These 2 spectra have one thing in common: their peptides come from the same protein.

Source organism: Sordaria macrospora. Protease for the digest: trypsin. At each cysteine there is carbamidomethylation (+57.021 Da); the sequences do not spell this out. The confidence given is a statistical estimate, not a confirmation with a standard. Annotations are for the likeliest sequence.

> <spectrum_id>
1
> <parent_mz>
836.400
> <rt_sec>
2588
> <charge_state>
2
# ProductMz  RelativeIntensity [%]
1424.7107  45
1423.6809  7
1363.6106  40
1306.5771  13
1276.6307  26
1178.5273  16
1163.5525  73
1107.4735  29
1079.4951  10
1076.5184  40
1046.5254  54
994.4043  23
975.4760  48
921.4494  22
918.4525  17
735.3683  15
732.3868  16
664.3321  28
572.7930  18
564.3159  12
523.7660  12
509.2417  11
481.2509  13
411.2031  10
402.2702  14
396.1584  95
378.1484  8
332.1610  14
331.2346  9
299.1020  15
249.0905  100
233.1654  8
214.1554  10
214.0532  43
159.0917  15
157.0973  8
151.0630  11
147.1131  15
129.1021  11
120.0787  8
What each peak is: {"147.1131": "y_1+", "331.2346": "y_3+", "402.2702": "y_4+", "732.3868": "y_7+", "918.4525": "y_9+", "975.4760": "y_10+", "1076.5184": "y_11+", "1163.5525": "y_12+", "1276.6307": "y_13+", "249.0905": "b_2+", "396.1584": "b_3+", "509.2417": "b_4+", "129.1021": "y_1-H2O+", "332.1610": "b_3-CH4SO+", "378.1484": "b_3-H2O+", "481.2509": "a_4+", "120.0787": "Imm-F"}
Assignment: TM[Oxidation]FLSTGGESNEAAIK, probability 0.99

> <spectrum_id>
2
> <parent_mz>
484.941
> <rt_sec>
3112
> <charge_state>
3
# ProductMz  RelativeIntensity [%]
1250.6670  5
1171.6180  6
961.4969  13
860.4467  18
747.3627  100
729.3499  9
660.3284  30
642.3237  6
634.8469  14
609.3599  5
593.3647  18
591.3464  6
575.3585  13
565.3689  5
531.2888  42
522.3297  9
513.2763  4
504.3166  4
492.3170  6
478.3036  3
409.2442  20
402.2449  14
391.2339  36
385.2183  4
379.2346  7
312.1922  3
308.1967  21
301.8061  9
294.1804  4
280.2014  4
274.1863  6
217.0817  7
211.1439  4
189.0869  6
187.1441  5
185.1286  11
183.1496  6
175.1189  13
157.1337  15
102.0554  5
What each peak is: {"175.1189": "y_1+", "274.1863": "y_2+", "402.2449": "y_3+", "531.2888": "y_4+", "660.3284": "y_5+", "747.3627": "y_6+", "860.4467": "y_7+", "961.4969": "y_8+", "1171.6180": "y_10+", "634.8469": "y_11++", "185.1286": "b_2+", "379.2346": "b_4+", "492.3170": "b_5+", "593.3647": "b_6+", "385.2183": "y_3-NH3+", "513.2763": "y_4-H2O+", "642.3237": "y_5-H2O+", "729.3499": "y_6-H2O+", "1250.6670": "y_11-H2O+", "575.3585": "b_6-H2O+", "157.1337": "a_2+", "565.3689": "a_6+", "183.1496": "int PI-CO", "189.0869": "int SE-CO", "211.1439": "int PI", "217.0817": "int SE", "294.1804": "int PIT-H2O", "308.1967": "int PPI", "312.1922": "int PIT", "409.2442": "int PPIT", "522.3297": "int PPITI", "609.3599": "int PPITIS", "102.0554": "Imm-E"}
Assignment: IAPPITISEEQVR, probability 0.99

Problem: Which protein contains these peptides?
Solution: 2,2-dialkylglycine decarboxylase (SMACR_07315, A0A8S8ZDS0).

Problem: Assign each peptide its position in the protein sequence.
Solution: TMFLSTGGESNEAAIK (171-186), IAPPITISEEQVR (496-508).

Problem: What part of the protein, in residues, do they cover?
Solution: The sequence coverage is 29 of 528 residues, equal to 5%.